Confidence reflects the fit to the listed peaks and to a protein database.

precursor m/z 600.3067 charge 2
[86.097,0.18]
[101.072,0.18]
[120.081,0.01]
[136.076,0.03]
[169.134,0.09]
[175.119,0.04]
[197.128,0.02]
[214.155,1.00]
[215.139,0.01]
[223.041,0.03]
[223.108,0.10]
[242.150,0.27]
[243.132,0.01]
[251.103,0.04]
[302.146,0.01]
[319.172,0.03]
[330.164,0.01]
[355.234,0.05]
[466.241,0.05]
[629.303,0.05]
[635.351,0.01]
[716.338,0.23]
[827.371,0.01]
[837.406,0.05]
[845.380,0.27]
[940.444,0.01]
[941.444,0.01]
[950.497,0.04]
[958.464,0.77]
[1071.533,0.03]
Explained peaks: 175.119 [y1], 319.172 [y3], 466.241 [y4], 629.303 [y5], 716.338 [y6], 845.380 [y7], 958.464 [y8], 242.150 [b2], 355.234 [b3], 302.146 [y3-NH3], 827.371 [y7-H2O], 940.444 [y8-H2O], 941.444 [y8-NH3], 101.072 [a1], 214.155 [a2], 215.139 [LE-CO internal], 223.108 [SY-CO internal], 243.132 [LE internal], 251.103 [SY internal], 330.164 [LES internal], 86.097 [immonium L/I], 120.081 [immonium F], 136.076 [immonium Y]
Top hit: (+57.02)-AILESYFSGR (0.65)
Observed mass: 1198.599 Da

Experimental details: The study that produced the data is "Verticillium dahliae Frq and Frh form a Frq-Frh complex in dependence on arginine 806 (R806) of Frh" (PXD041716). Source species: Verticillium dahliae JR2. Mycelia grown 2 days in simulated xylem medium in light; GFP-trap pull-down; chloroform-methanol extraction; trypsin digestion with RapiGest; StageTip cleanup; LC-MS/MS on Q Exactive HF (HCD); MaxQuant/Perseus label-free analysis. Sample details: strain: JR2; material: mycelium; medium: simulated xylem medium; time: 2 days; extract: GFP pull-down eluate. The proteins underwent trypsin digestion. Instrument: Q Exactive HF. Fragment peaks have been charge-reduced to 1+ wherever their charge could be determined.